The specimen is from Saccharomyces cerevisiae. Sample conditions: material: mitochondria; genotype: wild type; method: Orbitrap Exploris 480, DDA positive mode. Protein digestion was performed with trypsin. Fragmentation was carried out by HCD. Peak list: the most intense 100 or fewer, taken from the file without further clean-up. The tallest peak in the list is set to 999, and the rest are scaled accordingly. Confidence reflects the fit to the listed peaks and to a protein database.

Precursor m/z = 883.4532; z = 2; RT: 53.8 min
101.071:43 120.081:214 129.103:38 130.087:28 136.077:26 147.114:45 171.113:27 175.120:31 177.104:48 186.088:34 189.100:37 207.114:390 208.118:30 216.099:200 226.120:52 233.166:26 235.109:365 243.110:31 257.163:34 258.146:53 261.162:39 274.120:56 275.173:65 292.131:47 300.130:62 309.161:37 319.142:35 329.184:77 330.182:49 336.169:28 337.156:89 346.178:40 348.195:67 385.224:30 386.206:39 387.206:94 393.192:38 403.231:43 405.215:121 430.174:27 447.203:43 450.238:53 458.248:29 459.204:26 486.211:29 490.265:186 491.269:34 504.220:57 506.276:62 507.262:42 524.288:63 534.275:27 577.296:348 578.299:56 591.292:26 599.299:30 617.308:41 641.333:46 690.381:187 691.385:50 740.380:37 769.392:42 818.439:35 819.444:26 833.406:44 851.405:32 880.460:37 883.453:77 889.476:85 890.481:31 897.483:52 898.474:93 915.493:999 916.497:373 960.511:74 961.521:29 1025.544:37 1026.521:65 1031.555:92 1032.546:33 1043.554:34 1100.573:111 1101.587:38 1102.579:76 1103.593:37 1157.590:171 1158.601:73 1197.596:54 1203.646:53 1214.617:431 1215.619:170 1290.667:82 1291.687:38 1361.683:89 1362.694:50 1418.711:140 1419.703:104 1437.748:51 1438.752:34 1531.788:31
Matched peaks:
  147.114 y1
  275.173 y2
  403.231 y3
  490.265 y4
  577.296 y5
  690.381 y6
  818.439 y7
  915.493 y8
  458.248 y8^2
  1043.554 y9
  1100.573 y10
  1157.590 y11
  1214.617 y12
  1361.683 y13
  1418.711 y14
  1531.788 y15
  235.109 b2
  348.195 b3
  405.215 b4
  851.405 b9
  129.103 y1-H2O
  130.087 y1-NH3
  257.163 y2-H2O
  258.146 y2-NH3
  385.224 y3-H2O
  386.206 y3-NH3
  897.483 y8-H2O
  898.474 y8-NH3
  1025.544 y9-H2O
  1026.521 y9-NH3
  1197.596 y12-NH3
  599.299 y12-NH3^2
  330.182 b3-H2O
  387.206 b4-H2O
  534.275 b5-H2O
  591.292 b6-H2O
  833.406 b9-H2O
  207.114 a2
  883.453 prec^2
  171.113 LG internal
  186.088 GQ internal
  216.099 SQ internal
  226.120 QP internal
  233.166 FL-CO internal
  243.110 GGQ internal
  261.162 FL internal
  300.130 GGGQ internal
  319.142 GFGG internal
  329.184 QLS internal
  101.071 immonium Q
  120.081 immonium F
  208.118 a2 M+1
  491.269 y4 M+1
  578.299 y5 M+1
  691.385 y6 M+1
  819.444 y7 M+1
  916.497 y8 M+1
  1158.601 y11 M+1
  1215.619 y12 M+1
  1362.694 y13 M+1
  1419.703 y14 M+1
Possible peptides:
1. SFLGFGGGQPQLSSQQK [99%]
PTMs: none; Cleavages seen: 15 of 16; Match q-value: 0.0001; Protein: Mitochondrial import inner membrane translocase subunit TIM10 (TIM10, P87108); Protein positions: 2-18; Protein's organism: Saccharomyces cerevisiae; Order not shown by the fragments: S1-F2